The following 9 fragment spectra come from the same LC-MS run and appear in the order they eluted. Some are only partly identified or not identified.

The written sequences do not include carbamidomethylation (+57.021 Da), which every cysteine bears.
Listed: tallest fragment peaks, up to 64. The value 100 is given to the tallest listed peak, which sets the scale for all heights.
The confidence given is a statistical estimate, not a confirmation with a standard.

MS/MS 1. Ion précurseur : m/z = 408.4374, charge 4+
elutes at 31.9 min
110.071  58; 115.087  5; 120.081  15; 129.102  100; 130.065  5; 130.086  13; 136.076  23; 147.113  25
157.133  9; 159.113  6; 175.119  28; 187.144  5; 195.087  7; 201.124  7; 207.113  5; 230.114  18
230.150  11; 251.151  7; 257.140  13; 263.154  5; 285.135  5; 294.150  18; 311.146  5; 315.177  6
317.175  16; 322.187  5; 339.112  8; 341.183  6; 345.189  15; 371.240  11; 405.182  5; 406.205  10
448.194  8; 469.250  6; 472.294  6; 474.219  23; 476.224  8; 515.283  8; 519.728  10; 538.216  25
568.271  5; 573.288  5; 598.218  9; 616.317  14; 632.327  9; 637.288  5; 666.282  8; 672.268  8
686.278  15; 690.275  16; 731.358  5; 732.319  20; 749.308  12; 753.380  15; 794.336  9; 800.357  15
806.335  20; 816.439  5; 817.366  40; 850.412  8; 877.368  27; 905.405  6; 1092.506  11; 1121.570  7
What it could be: {"AGGGYHHGGTVVDEM(+15.99)K": "strong, 90%"}
Mods: oxidation on M15 | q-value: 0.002
Peak annotations: Imm-H at 110.071; y(1)-H2O at 129.102; y(1)-NH3 at 130.086; Imm-Y at 136.076; y(1) at 147.113; y(2)-CH4SO at 230.150; y(2) at 294.150; y(3)-H2O at 405.182; b(10)++ at 448.194; y(4)-CH4SO at 474.219; y(9)++ at 476.224; y(4) at 538.216; y(5)-CH4SO at 573.288; y(5) at 637.288; b(9) at 794.336; b(10)-H2O at 877.368

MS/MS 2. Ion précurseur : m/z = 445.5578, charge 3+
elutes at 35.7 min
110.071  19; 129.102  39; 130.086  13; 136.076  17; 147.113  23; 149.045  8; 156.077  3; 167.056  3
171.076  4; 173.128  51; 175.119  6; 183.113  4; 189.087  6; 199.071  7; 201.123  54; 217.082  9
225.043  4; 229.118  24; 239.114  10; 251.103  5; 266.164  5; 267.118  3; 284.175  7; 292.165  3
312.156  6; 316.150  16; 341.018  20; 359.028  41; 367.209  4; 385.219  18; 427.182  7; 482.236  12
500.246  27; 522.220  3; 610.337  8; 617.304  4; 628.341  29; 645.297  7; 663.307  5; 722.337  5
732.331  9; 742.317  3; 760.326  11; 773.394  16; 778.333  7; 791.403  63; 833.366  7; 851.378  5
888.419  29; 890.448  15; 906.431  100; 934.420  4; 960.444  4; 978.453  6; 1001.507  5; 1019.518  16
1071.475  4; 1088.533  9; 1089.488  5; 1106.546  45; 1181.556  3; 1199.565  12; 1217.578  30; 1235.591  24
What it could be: {"VESIDYKDTHK": "very strong, 99%"}
Mods: none | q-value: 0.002
Peak annotations: Imm-H at 110.071; y(1)-H2O at 129.102; y(1)-NH3 at 130.086; Imm-Y at 136.076; y(1) at 147.113; internal-ES-CO at 189.087; internal-ES-H2O at 199.071; a(2) at 201.123; internal-ES at 217.082; b(2) at 229.118; internal-TH at 239.114; y(2) at 284.175; internal-YK at 292.165; b(3) at 316.150; y(3)-H2O at 367.209; y(3) at 385.219; y(4)-H2O at 482.236; y(4) at 500.246; internal-DYKD at 522.220; y(5) at 628.341; y(6)-H2O at 773.394; y(6) at 791.403; y(7)-H2O at 888.419; y(7) at 906.431; y(8)-H2O at 1001.507; y(8) at 1019.518; y(9)-H2O at 1088.533; y(9) at 1106.546; y(10)-H2O at 1217.578; y(10) at 1235.591

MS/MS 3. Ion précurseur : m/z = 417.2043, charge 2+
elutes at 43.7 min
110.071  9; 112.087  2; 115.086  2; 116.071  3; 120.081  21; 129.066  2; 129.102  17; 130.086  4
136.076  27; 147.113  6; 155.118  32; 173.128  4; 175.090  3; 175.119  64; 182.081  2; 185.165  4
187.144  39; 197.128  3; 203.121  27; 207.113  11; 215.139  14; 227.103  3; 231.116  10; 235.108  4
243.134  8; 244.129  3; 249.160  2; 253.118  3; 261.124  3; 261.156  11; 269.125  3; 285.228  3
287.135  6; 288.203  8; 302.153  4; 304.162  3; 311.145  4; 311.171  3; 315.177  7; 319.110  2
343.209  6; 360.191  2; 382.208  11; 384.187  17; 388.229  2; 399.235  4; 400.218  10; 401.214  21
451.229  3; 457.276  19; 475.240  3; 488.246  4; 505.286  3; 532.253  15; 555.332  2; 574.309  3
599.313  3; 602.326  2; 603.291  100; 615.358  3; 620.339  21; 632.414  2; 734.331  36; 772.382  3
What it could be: {"VMAMPER": "very strong, 99%"}
Mods: none | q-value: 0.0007
Peak annotations: Imm-R-NH3 at 112.087; y(1) at 175.119; a(2) at 203.121; internal-PE at 227.103; b(2) at 231.116; y(2)-NH3 at 287.135; b(3) at 302.153; y(2) at 304.162; y(3)-NH3 at 384.187; y(3) at 401.214; y(4) at 532.253; y(5) at 603.291; y(6) at 734.331

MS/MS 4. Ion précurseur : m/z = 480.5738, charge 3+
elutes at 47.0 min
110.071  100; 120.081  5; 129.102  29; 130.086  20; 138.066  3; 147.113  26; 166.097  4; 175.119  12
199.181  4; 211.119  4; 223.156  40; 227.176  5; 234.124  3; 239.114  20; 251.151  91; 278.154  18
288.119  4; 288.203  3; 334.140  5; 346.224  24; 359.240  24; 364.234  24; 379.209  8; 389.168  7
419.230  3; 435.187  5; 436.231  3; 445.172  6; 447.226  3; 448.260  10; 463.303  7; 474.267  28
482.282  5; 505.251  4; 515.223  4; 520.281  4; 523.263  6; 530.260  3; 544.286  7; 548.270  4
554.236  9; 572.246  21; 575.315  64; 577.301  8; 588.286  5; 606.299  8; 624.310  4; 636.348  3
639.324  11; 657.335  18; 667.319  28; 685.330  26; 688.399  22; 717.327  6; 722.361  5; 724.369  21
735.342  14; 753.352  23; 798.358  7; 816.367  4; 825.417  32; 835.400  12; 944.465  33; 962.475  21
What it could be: no confident match
Several fragments fit a peptide of similar m/z: LHQGSTEITDAIR (3+), giving y(1) at 175.119; b(2) at 251.151; y(2) at 288.203; y(3) at 359.240; b(3) at 379.209; b(4) at 436.231; y(4) at 474.267; b(5) at 523.263; y(5) at 575.315; b(6) at 624.310; y(6) at 688.399; b(7) at 753.352

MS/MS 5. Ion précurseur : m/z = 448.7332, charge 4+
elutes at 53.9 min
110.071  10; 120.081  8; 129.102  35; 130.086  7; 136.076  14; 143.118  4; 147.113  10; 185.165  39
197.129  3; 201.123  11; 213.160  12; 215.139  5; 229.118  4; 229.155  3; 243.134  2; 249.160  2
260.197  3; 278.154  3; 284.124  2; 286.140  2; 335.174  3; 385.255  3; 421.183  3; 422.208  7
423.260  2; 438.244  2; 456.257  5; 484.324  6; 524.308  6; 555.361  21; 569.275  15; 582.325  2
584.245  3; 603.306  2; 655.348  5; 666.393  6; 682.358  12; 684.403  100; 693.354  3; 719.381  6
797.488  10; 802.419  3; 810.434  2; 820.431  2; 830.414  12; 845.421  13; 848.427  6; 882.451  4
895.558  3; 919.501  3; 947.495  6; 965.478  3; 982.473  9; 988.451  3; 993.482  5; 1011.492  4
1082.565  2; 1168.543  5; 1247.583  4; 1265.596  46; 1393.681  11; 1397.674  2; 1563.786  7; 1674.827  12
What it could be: {"VEGLKPGEHYIFSGMK": "very strong, 99%"}
Mods: none | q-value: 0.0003
Peak annotations: Imm-H at 110.071; Imm-F at 120.081; y(1)-H2O at 129.102; y(1)-NH3 at 130.086; Imm-Y at 136.076; y(1) at 147.113; a(2) at 201.123; b(2) at 229.118; y(2) at 278.154; internal-PGE at 284.124; b(3) at 286.140; y(3) at 335.174; internal-PGEH at 421.183; y(4) at 422.208; y(5) at 569.275; internal-PGEHY at 584.245; y(6) at 682.358; b(8) at 810.434; y(7) at 845.421; a(9) at 919.501; b(9) at 947.495; y(8) at 982.473; y(10) at 1168.543; y(11)-H2O at 1247.583; y(11) at 1265.596; y(12) at 1393.681; y(14) at 1563.786; y(15)-H2O at 1674.827

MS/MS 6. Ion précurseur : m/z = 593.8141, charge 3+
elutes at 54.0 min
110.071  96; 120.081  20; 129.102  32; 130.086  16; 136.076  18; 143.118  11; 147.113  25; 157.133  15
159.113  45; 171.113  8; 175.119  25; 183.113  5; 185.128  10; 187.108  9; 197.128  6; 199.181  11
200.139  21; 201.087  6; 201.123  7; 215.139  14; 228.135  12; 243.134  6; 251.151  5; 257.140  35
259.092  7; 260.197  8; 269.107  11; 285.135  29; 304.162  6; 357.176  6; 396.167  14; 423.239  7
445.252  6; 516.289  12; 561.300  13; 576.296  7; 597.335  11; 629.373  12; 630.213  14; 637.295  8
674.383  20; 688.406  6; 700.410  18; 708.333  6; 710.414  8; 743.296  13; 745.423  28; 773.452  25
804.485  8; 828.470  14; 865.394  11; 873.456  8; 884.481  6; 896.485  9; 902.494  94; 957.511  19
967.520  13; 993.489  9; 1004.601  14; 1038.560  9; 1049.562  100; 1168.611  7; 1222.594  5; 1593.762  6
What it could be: unknown
Several fragments fit a peptide of similar m/z: MHCSNLAADALHEAIK (3+), giving y(1) at 147.113; y(2) at 260.197; b(2) at 269.107; y(5) at 597.335; b(5) at 630.213; b(6) at 743.296; y(8) at 896.485; y(9) at 967.520; y(10) at 1038.560

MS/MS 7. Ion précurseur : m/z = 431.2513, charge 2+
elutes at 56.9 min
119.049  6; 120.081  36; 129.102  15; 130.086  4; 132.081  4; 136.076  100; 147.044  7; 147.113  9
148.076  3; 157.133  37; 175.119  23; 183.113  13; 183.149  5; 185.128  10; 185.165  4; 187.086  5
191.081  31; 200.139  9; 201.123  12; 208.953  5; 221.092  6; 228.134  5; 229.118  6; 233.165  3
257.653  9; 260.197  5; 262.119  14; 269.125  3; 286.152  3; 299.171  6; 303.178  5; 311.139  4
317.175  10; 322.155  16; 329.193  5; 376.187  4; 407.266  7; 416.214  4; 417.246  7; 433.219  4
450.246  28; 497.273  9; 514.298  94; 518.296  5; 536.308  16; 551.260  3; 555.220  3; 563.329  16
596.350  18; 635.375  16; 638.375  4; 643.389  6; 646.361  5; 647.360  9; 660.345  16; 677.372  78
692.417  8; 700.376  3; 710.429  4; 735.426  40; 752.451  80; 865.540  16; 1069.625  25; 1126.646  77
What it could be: {"ALNIFQR": "strong, 90%"}
Mods: none | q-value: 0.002
Peak annotations: Imm-F at 120.081; a(2) at 157.133; y(1) at 175.119; b(2) at 185.128; y(2)-NH3 at 286.152; b(3) at 299.171; y(2) at 303.178; y(3)-NH3 at 433.219; y(3) at 450.246; y(4) at 563.329; y(5)-NH3 at 660.345; y(5) at 677.372
Likely interfering peptide: YGGFIPGLRPGR (3+), giving b(2) at 221.092; y(3) at 329.193; y(7) at 752.451; y(8) at 865.540; y(10) at 1069.625; y(11) at 1126.646

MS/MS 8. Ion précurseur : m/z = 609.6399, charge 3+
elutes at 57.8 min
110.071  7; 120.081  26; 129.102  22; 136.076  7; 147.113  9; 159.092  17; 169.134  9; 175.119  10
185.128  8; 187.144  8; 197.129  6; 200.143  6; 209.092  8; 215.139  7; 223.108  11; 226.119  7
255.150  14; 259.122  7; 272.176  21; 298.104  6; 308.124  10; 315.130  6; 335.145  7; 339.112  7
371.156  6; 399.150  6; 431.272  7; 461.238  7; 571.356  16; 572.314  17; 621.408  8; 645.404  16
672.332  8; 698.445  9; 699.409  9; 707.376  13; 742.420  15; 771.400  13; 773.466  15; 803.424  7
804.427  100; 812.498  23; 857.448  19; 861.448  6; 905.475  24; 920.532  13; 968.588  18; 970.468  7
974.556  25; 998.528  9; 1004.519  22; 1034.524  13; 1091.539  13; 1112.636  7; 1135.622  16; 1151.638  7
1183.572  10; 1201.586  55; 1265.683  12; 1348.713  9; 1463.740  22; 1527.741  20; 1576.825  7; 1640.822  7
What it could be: {"WLGGMM(+15.99)TNFQTIQKR": "weak, 55%", "WLGGM(+15.99)MTNFQTIQKR": "weak, 40%"}
The fragments leave the site open.
Peak annotations, taking the likeliest candidate: Imm-F at 120.081; Imm-W at 159.092; y(1) at 175.119; a(2) at 272.176; y(3) at 431.272; y(5) at 645.404; y(6) at 773.466; y(7) at 920.532; y(9) at 1135.622; y(13)-CH4SO at 1463.740; y(13) at 1527.741; y(14)-CH4SO at 1576.825; y(14) at 1640.822
Likely interfering peptide: LTFDGITAQPR (2+), giving b(2) at 215.139; y(5) at 572.314; y(7) at 742.420; y(8) at 857.448; y(9) at 1004.519

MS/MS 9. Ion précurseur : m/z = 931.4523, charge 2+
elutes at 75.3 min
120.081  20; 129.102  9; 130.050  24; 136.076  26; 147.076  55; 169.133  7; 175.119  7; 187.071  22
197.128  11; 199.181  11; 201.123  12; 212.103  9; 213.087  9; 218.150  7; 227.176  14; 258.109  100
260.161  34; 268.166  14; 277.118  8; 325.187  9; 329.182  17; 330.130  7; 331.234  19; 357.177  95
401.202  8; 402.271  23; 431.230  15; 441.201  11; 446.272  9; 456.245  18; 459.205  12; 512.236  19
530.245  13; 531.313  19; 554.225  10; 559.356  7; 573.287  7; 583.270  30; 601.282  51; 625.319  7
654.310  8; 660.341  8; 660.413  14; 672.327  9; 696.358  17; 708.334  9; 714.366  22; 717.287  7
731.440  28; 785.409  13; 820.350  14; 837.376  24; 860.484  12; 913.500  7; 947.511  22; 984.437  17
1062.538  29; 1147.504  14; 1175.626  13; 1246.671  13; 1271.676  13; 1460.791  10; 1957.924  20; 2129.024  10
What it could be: not identified

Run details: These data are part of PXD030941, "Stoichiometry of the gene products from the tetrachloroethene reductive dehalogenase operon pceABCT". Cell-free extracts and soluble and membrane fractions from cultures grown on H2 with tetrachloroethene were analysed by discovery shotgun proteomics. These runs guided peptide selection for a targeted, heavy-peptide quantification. Sonication lysis, ultracentrifugation into soluble and membrane fractions, RapiGest, reduction/alkylation, Trypsin/LysC digestion, C18 stage tip; nanoLC C18 150 min gradient on Orbitrap Exploris 480, DDA top10 HCD. The peptides come from proteins digested with trypsin. The spectra were recorded on Orbitrap Exploris 480.